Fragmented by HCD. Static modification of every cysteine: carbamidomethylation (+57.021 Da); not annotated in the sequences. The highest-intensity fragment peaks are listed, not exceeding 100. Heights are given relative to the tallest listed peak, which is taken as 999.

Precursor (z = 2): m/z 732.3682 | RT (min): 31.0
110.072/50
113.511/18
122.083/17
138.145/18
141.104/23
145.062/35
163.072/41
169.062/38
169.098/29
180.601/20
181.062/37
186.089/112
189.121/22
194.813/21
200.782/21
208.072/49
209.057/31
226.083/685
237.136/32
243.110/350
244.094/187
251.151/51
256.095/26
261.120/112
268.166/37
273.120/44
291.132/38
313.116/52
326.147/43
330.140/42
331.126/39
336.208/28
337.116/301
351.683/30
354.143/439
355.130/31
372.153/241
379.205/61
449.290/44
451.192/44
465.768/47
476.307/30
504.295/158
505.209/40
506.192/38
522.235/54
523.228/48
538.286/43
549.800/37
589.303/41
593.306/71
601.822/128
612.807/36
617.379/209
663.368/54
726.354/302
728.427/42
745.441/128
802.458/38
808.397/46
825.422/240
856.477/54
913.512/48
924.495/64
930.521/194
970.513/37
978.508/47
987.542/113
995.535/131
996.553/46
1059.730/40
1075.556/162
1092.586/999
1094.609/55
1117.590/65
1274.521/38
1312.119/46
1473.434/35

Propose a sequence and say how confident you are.
ENQPAVVHLQGQGS
Estimated probability: 0.99
Alternatives: none close

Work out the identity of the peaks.
163.072 -> y2+ +GS | 291.132 -> y3+ +Q | 589.303 -> y6+ +LQG | 726.354 -> y7+ +H | 825.422 -> y8+ +V | 924.495 -> y9+ +V | 995.535 -> y10+ +A | 1092.586 -> y11+ +P | 244.094 -> b2+ +EN | 372.153 -> b3+ +Q | 145.062 -> y2-H2O+ | 273.120 -> y3-H2O+ | 330.140 -> y4-H2O+ | 331.126 -> y4-NH3+ | 808.397 -> y8-NH3+ | 978.508 -> y10-NH3+ | 1075.556 -> y11-NH3+ | 538.286 -> y11-NH3++ | 601.822 -> y12-H2O++ | 226.083 -> b2-H2O+ | 354.143 -> b3-H2O+ | 355.130 -> b3-NH3+ | 451.192 -> b4-H2O+ | 522.235 -> b5-H2O+ | 970.513 -> b9-H2O+ | 141.104 -> internal PA-CO | 169.098 -> internal PA | 186.089 -> internal QG | 237.136 -> internal VH | 243.110 -> internal NQ | 251.151 -> internal HL | 268.166 -> internal PAV | 449.290 -> internal VVHL | 504.295 -> internal PAVVH | 617.379 -> internal PAVVHL | 110.072 -> imm H

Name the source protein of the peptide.
Ectodysplasin-A (EDA, Q92838), residues 245 to 258.

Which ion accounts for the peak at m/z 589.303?
Ion: y6+. m/z: 589.303. Corresponds to the last 6 residues (LQGQGS), charge 1+.